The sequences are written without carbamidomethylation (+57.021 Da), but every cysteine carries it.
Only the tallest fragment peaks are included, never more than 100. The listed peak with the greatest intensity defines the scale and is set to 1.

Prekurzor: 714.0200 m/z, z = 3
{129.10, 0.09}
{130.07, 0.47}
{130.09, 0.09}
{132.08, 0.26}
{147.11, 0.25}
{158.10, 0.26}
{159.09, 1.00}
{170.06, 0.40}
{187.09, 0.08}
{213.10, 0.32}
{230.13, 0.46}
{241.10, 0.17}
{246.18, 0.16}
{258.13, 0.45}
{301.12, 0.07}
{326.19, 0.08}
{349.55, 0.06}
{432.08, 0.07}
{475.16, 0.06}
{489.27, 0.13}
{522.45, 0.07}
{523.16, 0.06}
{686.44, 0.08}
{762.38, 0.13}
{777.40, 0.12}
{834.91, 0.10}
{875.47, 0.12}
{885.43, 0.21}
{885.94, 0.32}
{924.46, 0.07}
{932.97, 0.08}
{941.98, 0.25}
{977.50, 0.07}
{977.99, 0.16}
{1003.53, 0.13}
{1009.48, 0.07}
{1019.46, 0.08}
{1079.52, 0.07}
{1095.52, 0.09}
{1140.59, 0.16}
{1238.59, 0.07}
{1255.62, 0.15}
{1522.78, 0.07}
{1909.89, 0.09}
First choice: WALTDANIDHQLSWNEVK
Match confidence: 99%
Elemental formula: C96H142N26O30
Monoisotopic mass: 2139.0385 Da
Precursor error: -0.2 ppm
Explained intensity: 60%
Cleavages seen: 13 of 17
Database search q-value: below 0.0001
Source protein: Pre-mRNA-processing factor 40 homolog A isoform X1 (LOC113497376, A0A7E5VX70)
Position in protein: 623-640
Neutral mass: 2139.038 Da
Peak labels: y1-H2O 129.10 | y1-NH3 130.09 | y1 147.11 | imm. W 159.09 | a2 230.13 | y2 246.18 | b2 258.13 | internal-DAN 301.12 | y4 489.27 | y6 762.38 | y13^2 777.40 | y14^2 834.91 | y7 875.47 | y15^2 885.43 | y15^2 M+1 885.94 | y16-H2O^2 932.97 | y16^2 941.98 | y17^2 977.50 | y8 1003.53 | y9 1140.59 | y10-NH3 1238.59 | y10 1255.62

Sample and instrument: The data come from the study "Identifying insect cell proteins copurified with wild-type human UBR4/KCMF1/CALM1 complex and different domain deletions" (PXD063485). The sample comes from Trichoplusia ni. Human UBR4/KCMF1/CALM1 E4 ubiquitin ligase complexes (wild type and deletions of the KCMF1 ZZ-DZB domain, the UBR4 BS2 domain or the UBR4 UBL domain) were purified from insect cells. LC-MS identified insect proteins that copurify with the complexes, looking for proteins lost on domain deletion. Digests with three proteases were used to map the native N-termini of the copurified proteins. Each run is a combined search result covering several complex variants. The sample: strain: High Five cells; material: purified recombinant human UBR4/KCMF1/CALM1 complex with copurified insect proteins; extract: HisTrap affinity and size-exclusion purification. Protease for the digest: trypsin. Instrument: Orbitrap Exploris 480, HCD.